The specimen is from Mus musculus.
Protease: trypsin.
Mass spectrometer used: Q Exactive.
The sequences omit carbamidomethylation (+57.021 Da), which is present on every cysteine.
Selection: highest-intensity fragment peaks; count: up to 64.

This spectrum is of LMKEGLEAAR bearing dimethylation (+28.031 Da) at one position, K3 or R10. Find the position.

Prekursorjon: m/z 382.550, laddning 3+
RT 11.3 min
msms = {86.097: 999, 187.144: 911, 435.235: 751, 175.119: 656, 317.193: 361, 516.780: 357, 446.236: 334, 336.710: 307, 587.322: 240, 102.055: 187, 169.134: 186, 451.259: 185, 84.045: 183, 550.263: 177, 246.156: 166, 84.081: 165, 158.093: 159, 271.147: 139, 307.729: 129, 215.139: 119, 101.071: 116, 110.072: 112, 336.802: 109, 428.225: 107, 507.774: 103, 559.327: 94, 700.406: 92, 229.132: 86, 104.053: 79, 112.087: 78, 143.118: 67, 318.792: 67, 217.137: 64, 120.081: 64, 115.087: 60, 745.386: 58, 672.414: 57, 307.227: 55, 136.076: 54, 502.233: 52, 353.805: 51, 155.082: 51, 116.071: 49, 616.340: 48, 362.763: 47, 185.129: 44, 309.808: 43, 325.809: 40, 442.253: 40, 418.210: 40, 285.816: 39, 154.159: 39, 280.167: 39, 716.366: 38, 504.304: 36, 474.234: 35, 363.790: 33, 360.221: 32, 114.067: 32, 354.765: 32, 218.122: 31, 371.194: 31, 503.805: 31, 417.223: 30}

Agreement with y_1 at 175.119, y_3 at 317.193 and y_4 at 446.236 is found for K3 but not for R10. The location is K3: LMK[Dimethyl]EGLEAAR.

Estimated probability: 90%
Peak annotations:
- 84.045: immonium E-H2O
- 86.097: immonium L/I
- 102.055: immonium E
- 104.053: immonium M
- 112.087: immonium R-NH3
- 158.093: y_1-NH3
- 175.119: y_1
- 217.137: a_2
- 229.132: y_2-NH3
- 246.156: y_2
- 280.167: y_5^2
- 317.193: y_3
- 371.194: int(GLEA)
- 428.225: y_4-H2O
- 442.253: y_8-H2O^2
- 446.236: y_4
- 451.259: y_8^2
- 507.774: y_9-H2O^2
- 516.780: y_9^2
- 559.327: a_5
- 587.322: b_5
- 616.340: y_6
- 672.414: a_6
- 700.406: b_6
- 745.386: y_7